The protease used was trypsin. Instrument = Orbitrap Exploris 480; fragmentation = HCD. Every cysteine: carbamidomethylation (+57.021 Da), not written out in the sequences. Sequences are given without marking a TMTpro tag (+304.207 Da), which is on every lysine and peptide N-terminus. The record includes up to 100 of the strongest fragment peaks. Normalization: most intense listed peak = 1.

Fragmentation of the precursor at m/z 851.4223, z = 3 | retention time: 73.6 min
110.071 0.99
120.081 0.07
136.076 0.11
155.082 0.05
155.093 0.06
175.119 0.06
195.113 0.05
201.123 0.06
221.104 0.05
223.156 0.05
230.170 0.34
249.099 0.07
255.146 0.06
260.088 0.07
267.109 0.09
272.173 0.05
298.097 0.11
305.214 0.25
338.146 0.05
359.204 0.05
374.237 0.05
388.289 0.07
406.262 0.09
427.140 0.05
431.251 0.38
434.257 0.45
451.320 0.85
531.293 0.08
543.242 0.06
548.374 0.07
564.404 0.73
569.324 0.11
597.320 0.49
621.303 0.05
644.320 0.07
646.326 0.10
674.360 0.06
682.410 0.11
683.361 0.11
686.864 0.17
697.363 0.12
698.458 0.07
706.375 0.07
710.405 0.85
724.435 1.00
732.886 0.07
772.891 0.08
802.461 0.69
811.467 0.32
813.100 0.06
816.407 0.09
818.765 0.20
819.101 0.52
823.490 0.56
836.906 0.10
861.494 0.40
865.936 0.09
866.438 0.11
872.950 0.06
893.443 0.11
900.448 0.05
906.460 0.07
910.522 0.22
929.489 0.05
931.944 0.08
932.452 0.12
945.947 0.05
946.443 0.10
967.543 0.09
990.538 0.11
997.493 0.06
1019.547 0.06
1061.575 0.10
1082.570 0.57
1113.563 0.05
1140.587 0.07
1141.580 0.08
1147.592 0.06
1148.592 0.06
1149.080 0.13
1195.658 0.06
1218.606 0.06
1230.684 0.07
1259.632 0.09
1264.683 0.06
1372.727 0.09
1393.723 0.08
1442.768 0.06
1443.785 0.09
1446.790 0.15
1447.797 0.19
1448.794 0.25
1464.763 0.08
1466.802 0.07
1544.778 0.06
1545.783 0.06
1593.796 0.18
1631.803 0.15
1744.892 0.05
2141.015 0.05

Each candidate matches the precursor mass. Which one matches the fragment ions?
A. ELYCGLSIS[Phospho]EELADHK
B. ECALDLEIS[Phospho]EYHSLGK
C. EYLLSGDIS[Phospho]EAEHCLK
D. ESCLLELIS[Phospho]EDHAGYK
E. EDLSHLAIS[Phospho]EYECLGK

C, namely EYLLSGDIS[Phospho]EAEHCLK. For the b and y ions, the match counts are 3 for A, 4 for B, 16 for C, 2 for D and 3 for E.

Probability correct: 99%
Peak assignments: H immonium 110.07; Y immonium 136.08; internal LS 201.12; internal EH-H2O 249.10; internal SGD 260.09; internal EH 267.11; internal HC 298.10; whole tag 305.21; internal AEH 338.15; a1 406.26; internal EHC 427.14; y4++ 431.25; b1 434.26; y1 451.32; y6++ 531.29; y2 564.40; a2 569.32; b2 597.32; a3 682.41; y9-H3PO4++ 686.86; b3 710.41; y3 724.44; y11-H3PO4++ 772.89; y12-H3PO4++ 816.41; precursor-H3PO4+++ 818.77; precursor-H3PO4+++ iso1 819.10; b4 823.49; y4 861.49; b13-H3PO4++ 865.94; b13-H3PO4++ iso1 866.44; y13-H3PO4++ 872.95; b5 910.52; y14-H3PO4++ 929.49; b14-H3PO4++ 945.95; b14-H3PO4++ iso1 946.44; b6 967.54; y5 990.54; y6 1061.58; b7 1082.57; b8 1195.66; y8-H3PO4 1259.63; b9-H3PO4 1264.68; y9-H3PO4 1372.73; b10-H3PO4 1393.72; b11-H3PO4 1464.76; y11-H3PO4 1544.78; y11-H3PO4 iso1 1545.78; b12-H3PO4 1593.80; y12-H3PO4 1631.80; y13-H3PO4 1744.89